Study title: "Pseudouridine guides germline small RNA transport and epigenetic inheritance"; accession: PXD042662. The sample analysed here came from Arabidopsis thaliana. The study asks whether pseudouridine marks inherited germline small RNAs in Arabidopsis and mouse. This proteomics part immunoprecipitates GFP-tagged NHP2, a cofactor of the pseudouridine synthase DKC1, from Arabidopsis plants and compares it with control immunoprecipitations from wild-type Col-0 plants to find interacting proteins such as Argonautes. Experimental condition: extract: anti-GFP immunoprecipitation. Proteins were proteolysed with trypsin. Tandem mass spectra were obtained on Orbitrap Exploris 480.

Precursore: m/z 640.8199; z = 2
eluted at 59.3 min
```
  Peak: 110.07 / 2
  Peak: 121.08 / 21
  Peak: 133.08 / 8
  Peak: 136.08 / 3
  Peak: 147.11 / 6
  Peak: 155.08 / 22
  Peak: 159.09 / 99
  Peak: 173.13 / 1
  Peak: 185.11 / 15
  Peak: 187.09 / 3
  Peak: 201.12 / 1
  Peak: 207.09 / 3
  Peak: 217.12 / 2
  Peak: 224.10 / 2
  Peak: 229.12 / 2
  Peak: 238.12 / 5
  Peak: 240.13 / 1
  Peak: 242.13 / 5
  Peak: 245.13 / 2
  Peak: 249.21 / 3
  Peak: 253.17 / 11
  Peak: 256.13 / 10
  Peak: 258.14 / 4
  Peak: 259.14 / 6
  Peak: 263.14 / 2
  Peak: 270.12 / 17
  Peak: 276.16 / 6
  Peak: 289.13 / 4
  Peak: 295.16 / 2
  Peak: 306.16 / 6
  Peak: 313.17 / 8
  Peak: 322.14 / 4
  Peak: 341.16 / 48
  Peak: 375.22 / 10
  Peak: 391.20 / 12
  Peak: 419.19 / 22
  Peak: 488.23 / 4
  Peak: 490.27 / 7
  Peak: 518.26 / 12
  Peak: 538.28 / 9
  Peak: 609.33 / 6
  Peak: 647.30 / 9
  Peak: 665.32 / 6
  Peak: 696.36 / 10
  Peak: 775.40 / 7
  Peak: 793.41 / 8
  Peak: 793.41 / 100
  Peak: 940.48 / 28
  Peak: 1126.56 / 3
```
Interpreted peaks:
ion	m/z
y1 +K	147.11
y2 +E	276.16
y3 +V	375.22
y4 +Y	538.28
y5 +A	609.33
y6 +S	696.36
y7 +P	793.41
y8 +F	940.48
y9 +W	1126.56
b2 +(+26)-AG	155.08
b3 +W	341.16
b4 +F	488.23
y2-H2O	258.14
y7-H2O	775.40
a3	313.17
internal VE-CO	201.12
internal VE	229.12
internal PSA-H2O	238.12
internal FP	245.13
internal PSA	256.13
internal YV	263.14
internal SAY	322.14
internal PSAY	419.19
internal PSAYV	518.26
internal PSAYVE	647.30
immonium Y	136.08
immonium W	159.09
Rank 1: (+26)-AGWFPSAYVEK, probability 90%
Mods: an acetaldehyde adduct on the N-terminus
Monoisotopic mass: 1279.6237 Da
Precursor error: +1.2 ppm
Share of listed intensity explained: 75%
Bonds covered: 9 of 10
Observed mass: 1279.625 Da
Residues whose order the peaks leave open: A1-G2